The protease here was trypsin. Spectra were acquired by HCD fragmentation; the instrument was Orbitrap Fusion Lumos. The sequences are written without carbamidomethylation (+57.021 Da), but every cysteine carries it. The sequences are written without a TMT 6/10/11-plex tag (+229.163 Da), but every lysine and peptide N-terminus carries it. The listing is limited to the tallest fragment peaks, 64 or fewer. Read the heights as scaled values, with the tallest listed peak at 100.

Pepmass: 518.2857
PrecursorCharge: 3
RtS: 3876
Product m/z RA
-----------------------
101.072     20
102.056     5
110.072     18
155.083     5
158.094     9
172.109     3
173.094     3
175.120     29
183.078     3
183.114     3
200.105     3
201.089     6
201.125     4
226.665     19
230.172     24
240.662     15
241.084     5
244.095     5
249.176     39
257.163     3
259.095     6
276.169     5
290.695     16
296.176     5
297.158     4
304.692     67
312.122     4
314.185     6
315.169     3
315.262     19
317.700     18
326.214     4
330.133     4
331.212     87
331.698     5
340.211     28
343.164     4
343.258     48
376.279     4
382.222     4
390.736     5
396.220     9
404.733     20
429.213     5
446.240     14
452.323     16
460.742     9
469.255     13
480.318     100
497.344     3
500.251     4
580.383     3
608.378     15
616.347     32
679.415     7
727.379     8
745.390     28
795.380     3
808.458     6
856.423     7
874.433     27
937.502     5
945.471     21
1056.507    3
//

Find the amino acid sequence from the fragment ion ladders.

The uncharged mass of the precursor at m/z 518.2857 (3+) is 1551.835 Da.

Reading from the C-terminal end, the y series starts at water plus a proton (19.018):
y1 175.120: +156.102 = R
y(n) 331.212: +156.092 = a gap that fits R, or G + V (order open)
y(n) 446.240: +115.028 = D
y(n) 616.347: +170.107 = a gap that fits A + V, or G + L/I (order open)
y(n) 745.390: +129.043 = E
y(n) 874.433: +129.043 = E
y(n) 945.471: +71.038 = A
Whole peptide (MH+) minus the last y ion: 607.37 = a gap (residues unknown)

The b ladder begins at 1.007 (a proton) and is read from the N-terminus:
b1 343.258: +342.251 = L/I with the terminal +229.16
b2 480.318: +137.060 = H
b3 608.378: +128.060 = Q
b4 679.415: +71.037 = A
b5 808.458: +129.043 = E
b6 937.502: +129.044 = E

The steps fix LHQAEE[170.107 Da]D[156.092 Da]R, where a mass stands for residues that they leave open. L stands for leucine or isoleucine, which have the same mass.

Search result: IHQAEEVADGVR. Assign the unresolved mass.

VA accounts for the 170.107 gap (calc. 170.106).
GV accounts for the 156.092 gap (calc. 156.090).
Calculated mass 1551.821 Da; observed 1551.835 Da.

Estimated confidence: confident
Identified fragments: imm. Q 101.07; imm. E 102.06; imm. H 110.07; y1-NH3 158.09; internal QA-CO 172.11; internal AE-CO 173.09; y1 175.12; internal AE-H2O 183.08; internal QA 200.11; internal AE 201.09; cleaved tag 230.17; b2 2+ 240.66; internal EE-H2O 241.08; internal ADG 244.10; y2-NH3 257.16; internal EE 259.10; b3-NH3 2+ 296.18; b3 2+ 304.69; internal AEE-H2O 312.12; y3-NH3 314.19; a1 315.26; internal AEE 330.13; y3 331.21; b4-NH3 2+ 331.70; b4 2+ 340.21; internal VADG 343.16; b1 343.26; b5-NH3 2+ 396.22; b5 2+ 404.73; y4-NH3 429.21; y4 446.24; a2 452.32; b6-NH3 2+ 460.74; b6 2+ 469.26; b2 480.32; y5-NH3 500.25; a3 580.38; b3 608.38; y6 616.35; b4 679.42; y7-H2O 727.38; y7 745.39; b5 808.46; y8-H2O 856.42; y8 874.43; b6 937.50; y9 945.47; y10-NH3 1056.51